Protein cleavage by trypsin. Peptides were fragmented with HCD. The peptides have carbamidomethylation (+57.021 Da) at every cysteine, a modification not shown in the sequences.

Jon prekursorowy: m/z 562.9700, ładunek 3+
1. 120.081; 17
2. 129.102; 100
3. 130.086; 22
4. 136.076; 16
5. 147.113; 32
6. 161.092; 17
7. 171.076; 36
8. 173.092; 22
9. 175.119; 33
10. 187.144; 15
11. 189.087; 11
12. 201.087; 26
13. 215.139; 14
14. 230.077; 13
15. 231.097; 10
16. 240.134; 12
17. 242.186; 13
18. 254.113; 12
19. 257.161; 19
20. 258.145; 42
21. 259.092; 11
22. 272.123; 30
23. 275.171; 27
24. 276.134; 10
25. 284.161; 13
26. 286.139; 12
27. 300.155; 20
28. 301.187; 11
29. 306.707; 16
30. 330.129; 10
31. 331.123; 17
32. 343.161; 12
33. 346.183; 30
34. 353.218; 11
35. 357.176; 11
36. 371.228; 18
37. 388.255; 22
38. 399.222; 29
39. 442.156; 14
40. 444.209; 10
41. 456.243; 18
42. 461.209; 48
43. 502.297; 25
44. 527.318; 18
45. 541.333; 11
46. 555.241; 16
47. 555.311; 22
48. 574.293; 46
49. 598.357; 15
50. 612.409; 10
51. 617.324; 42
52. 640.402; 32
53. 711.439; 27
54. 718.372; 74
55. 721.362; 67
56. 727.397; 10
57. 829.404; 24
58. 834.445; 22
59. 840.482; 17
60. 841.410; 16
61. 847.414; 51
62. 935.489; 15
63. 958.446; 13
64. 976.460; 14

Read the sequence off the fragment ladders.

Neutral precursor mass: 1685.888 Da, from m/z 562.9700 at charge 3+.

y ions in order from the C-terminus, measured from water plus a proton (19.018):
y1 147.113: +128.095 = K
y2 275.171: +128.058 = Q
y3 388.255: +113.084 = L/I
y4 502.297: +114.042 = N
y5 617.324: +115.027 = D
y6 718.372: +101.048 = T
y7 847.414: +129.042 = E
y8 976.460: +129.046 = E
Going from the last y ion to the whole peptide (MH+): 710.44 = unidentified residues

b ladder as read from the N-terminus, with a proton (1.007) as the base:
b2 242.186: +241.179 = a gap consistent with K + L/I
b? 541.333: +299.147 = a gap consistent with L/I + W
b? 640.402: +99.069 = V
b? 711.439: +71.037 = A
b? 840.482: +129.043 = E

So far the sequence reads [241.179 Da][299.147 Da]VAEETDNLQK, with masses in place of the unread parts. L is written for L/I.

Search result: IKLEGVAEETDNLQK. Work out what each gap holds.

- IK: calculated 241.179, observed 241.179
- LEG: calculated 299.148, observed 299.147
The peptide's calculated mass is 1685.884 Da.

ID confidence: 98%
Explained peaks:
129.102  y1-H2O
130.086  y1-NH3
147.113  y1
242.186  b2
257.161  y2-H2O
258.145  y2-NH3
275.171  y2
286.139  internal EGV
300.155  internal LEG
330.129  internal AEE
331.123  internal TDN
343.161  internal DNL
357.176  internal EGVA
371.228  y3-NH3
388.255  y3
399.222  internal LEGV
444.209  internal TDNL
502.297  y4
541.333  b5
612.409  a6
617.324  y5
640.402  b6
711.439  b7
718.372  y6
829.404  y7-H2O
840.482  b8
847.414  y7
958.446  y8-H2O
976.460  y8